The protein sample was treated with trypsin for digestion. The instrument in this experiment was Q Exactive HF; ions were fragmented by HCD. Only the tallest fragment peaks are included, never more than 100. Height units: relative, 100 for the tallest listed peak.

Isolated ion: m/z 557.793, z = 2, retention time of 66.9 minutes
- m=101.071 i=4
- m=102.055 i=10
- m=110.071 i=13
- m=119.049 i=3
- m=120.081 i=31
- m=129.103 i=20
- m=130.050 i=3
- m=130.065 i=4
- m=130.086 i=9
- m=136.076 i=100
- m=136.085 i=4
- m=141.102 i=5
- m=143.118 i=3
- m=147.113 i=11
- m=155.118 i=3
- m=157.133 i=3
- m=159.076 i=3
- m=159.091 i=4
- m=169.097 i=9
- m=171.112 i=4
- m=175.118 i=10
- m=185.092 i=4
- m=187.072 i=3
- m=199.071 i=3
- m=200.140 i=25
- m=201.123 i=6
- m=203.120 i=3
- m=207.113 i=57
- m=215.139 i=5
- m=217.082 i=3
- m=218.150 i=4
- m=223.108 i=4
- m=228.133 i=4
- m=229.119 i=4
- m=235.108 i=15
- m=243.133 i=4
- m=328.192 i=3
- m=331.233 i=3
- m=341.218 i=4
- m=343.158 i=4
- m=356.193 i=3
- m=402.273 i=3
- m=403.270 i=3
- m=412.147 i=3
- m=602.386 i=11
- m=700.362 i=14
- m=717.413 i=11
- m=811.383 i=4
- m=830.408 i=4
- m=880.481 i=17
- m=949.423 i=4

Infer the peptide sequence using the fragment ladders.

Given a precursor m/z of 557.793 and a charge of 2+, the neutral mass equals 1113.571 Da.

For the y series, read from the C-terminus and start from water plus a proton (19.018):
y1 147.113: +128.095 = K
y2 218.150: +71.037 = A
y3 331.233: +113.083 = L/I
y4 402.273: +71.040 = A
y6 602.386: +200.113 = possibly L/I + S, or T + V (order not shown)
y7 717.413: +115.027 = D
y8 880.481: +163.068 = Y
The last y ion falls 234.10 short of MH+, which corresponds to possibly A + Y, or F + S, or H + P (order not shown)

What the steps support is [234.10 Da]YD[200.113 Da]ALAK; they leave the rest open. L is written for L/I.

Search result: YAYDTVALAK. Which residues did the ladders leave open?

234.10: YA, 234.100 by calculation
200.113: TV, 200.116 by calculation
The whole peptide comes to 1113.571 Da, against 1113.571 measured.

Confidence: 0.99
Annotated peaks: 147.113 (y(1) +K), 218.150 (y(2) +A), 331.233 (y(3) +L), 402.273 (y(4) +A), 602.386 (y(6) +TV), 717.413 (y(7) +D), 880.481 (y(8) +Y), 235.108 (b(2) +YA), 129.103 (y(1)-18), 130.086 (y(1)-17), 200.140 (y(2)-18), 201.123 (y(2)-17), 207.113 (a(2)), 143.118 (internal VA-28), 171.112 (internal VA), 199.071 (internal DT-18), 217.082 (internal DT), 136.076 (imm Y)